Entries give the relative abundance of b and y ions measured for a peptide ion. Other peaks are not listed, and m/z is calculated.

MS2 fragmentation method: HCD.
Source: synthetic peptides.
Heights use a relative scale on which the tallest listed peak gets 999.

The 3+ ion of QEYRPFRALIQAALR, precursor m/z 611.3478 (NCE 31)
175.119 (999) (y1+)
430.277 (190) (y4+)
489.251 (512) (b7++)
558.336 (460) (y5+)
581.312 (105) (b9++)
628.385 (942) (y11++)
671.420 (283) (y6+)
737.402 (264) (b12++)
772.920 (699) (b13++)
784.504 (89) (y7+)
829.462 (674) (b14++)
855.541 (141) (y8+)

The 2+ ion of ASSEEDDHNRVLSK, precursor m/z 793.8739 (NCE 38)
147.113 (263) (y1+)
159.076 (215) (b2+)
234.145 (773) (y2+)
347.229 (214) (y3+)
375.151 (65) (b4+)
427.254 (206) (y7++)
571.229 (999) (b10++)
602.398 (177) (y5+)
620.763 (343) (b11++)
714.839 (179) (y12++)
716.441 (415) (y6+)
758.355 (94) (y13++)
853.500 (869) (y7+)
968.527 (320) (y8+)
1083.554 (362) (y9+)
1212.597 (367) (y10+)
1428.671 (100) (y12+)

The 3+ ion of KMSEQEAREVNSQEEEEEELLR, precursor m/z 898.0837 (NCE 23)
175.119 (339) (y1+)
260.143 (278) (b2+)
288.203 (153) (y2+)
401.287 (161) (y3+)
594.788 (375) (b10++)
651.809 (394) (b11++)
652.304 (151) (y10++)
659.372 (292) (y5+)
695.325 (385) (b12++)
695.820 (169) (y11++)
733.319 (203) (b6+)
759.354 (520) (b13++)
788.415 (291) (y6+)
823.876 (702) (b14++)
888.397 (673) (b15++)
917.457 (187) (y7+)
952.918 (273) (b16++)
980.466 (347) (y16++)
1017.439 (273) (b17++)
1046.500 (425) (y8+)
1109.017 (327) (y18++)
1175.543 (227) (y9+)
1217.054 (988) (y20++)
1282.574 (999) (y21++)

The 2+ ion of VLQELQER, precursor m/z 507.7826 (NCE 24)
175.119 (39) (y1+)
213.160 (360) (b2+)
273.156 (18) (y4++)
304.162 (90) (y2+)
341.218 (127) (b3+)
401.706 (350) (y6++)
432.220 (154) (y3+)
458.248 (220) (y7++)
470.261 (52) (b4+)
545.304 (191) (y4+)
583.345 (23) (b5+)
674.347 (480) (y5+)
711.404 (7) (b6+)
802.405 (999) (y6+)
840.446 (6) (b7+)
915.489 (93) (y7+)

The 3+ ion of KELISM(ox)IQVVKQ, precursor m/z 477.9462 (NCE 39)
147.076 (709) (y1+)
258.145 (265) (b2+)
275.171 (999) (y2+)
371.229 (262) (b3+)
374.240 (360) (y3+)
473.308 (266) (y4+)
484.313 (289) (b4+)
571.345 (164) (b5+)
601.367 (146) (y5+)
714.451 (55) (y6+)
718.380 (351) (b6+)
831.464 (71) (b7+)

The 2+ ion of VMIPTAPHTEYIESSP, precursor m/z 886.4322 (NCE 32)
116.071 (602) (y1+)
203.103 (286) (y2+)
231.116 (999) (b2+)
290.135 (28) (y3+)
344.200 (81) (b3+)
419.177 (11) (y4+)
441.253 (12) (b4+)
613.338 (23) (b6+)
714.836 (9) (y13++)
948.497 (25) (b9+)
1062.474 (14) (y9+)
1077.540 (71) (b10+)
1159.527 (56) (y10+)
1230.564 (15) (y11+)
1240.603 (136) (b11+)
1331.611 (13) (y12+)
1353.687 (91) (b12+)
1428.664 (208) (y13+)
1482.730 (102) (b13+)
1541.748 (22) (y14+)
1569.762 (62) (b14+)
1656.794 (34) (b15+)

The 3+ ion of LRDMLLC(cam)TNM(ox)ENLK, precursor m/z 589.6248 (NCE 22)
147.113 (132) (y1+)
258.634 (16) (b4++)
260.197 (56) (y2+)
315.176 (71) (b5++)
325.663 (16) (y5++)
371.718 (241) (b6++)
374.240 (54) (y3+)
382.684 (92) (y6++)
433.208 (225) (y7++)
451.733 (153) (b7++)
502.257 (55) (b8++)
503.282 (134) (y4+)
513.223 (520) (y8++)
516.260 (139) (b4+)
559.278 (57) (b9++)
569.765 (153) (y9++)
629.344 (999) (b5+)
632.796 (100) (b10++)
650.318 (186) (y5+)
697.317 (22) (b11++)
742.428 (931) (b6+)
754.339 (68) (b12++)
764.361 (413) (y6+)
810.881 (113) (b13++)
865.408 (664) (y7+)
902.459 (171) (b7+)
1003.506 (22) (b8+)
1025.439 (422) (y8+)
1117.549 (17) (b9+)
1138.523 (34) (y9+)

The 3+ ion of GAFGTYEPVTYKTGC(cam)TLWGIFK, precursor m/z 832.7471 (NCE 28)
129.066 (39) (b2+)
147.113 (67) (y1+)
276.134 (109) (b3+)
294.181 (132) (y2+)
333.156 (35) (b4+)
464.287 (124) (y4+)
650.366 (86) (y5+)
655.850 (72) (y11++)
737.382 (68) (y12++)
787.905 (164) (y13++)
837.440 (49) (y14++)
885.966 (999) (y15++)
950.487 (267) (y16++)
1024.528 (38) (y8+)
1032.019 (426) (y17++)
1081.550 (140) (y9+)
1082.543 (263) (y18++)
1111.054 (485) (y19++)
1175.564 (43) (b21++)
1182.598 (196) (y10+)
1184.588 (104) (y20++)
1310.693 (151) (y11+)
1473.756 (82) (y12+)
1574.804 (65) (y13+)
1770.925 (58) (y15+)

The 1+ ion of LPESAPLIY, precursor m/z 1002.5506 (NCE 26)
182.081 (2) (y1+)
211.144 (161) (b2+)
295.165 (111) (y2+)
340.187 (55) (b3+)
408.249 (14) (y3+)
427.219 (52) (b4+)
498.256 (620) (b5+)
505.302 (999) (y4+)
576.339 (96) (y5+)
595.309 (91) (b6+)
663.371 (39) (y6+)
708.393 (429) (b7+)
792.414 (8) (y7+)
821.477 (599) (b8+)
889.467 (65) (y8+)

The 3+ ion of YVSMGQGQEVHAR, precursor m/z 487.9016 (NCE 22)
175.119 (8) (y1+)
192.111 (1) (y3++)
241.645 (3) (y4++)
246.156 (18) (y2+)
263.139 (165) (b2+)
306.167 (1) (y5++)
350.171 (27) (b3+)
370.196 (1) (y6++)
383.215 (33) (y3+)
398.707 (15) (y7++)
462.736 (14) (y8++)
481.212 (2) (b4+)
491.247 (156) (y9++)
538.233 (1) (b5+)
556.767 (72) (y10++)
600.283 (999) (y11++)
608.774 (1) (b11++)
611.326 (19) (y5+)
649.817 (64) (y12++)
666.292 (1) (b6+)
723.313 (1) (b7+)
739.385 (7) (y6+)
796.406 (31) (y7+)
924.465 (2) (y8+)
980.414 (1) (b9+)
981.486 (18) (y9+)

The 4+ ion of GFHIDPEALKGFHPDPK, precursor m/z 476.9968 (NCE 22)
147.113 (21) (y1+)
228.626 (13) (y4++)
244.166 (452) (y2+)
334.164 (6) (b6++)
342.156 (29) (b3+)
370.542 (19) (y10+++)
445.907 (34) (y12+++)
455.240 (9) (b4+)
456.245 (18) (y4+)
463.248 (12) (y8++)
483.914 (29) (b13+++)
484.249 (36) (y13+++)
521.944 (10) (y14+++)
554.607 (999) (b15+++)
567.630 (18) (y15+++)
570.267 (46) (b5+)
593.304 (17) (y5+)
656.838 (6) (b12++)
668.356 (13) (y12++)
725.367 (26) (b13++)
725.870 (25) (y13++)
796.362 (14) (b7+)
867.400 (9) (b8+)
980.484 (10) (b9+)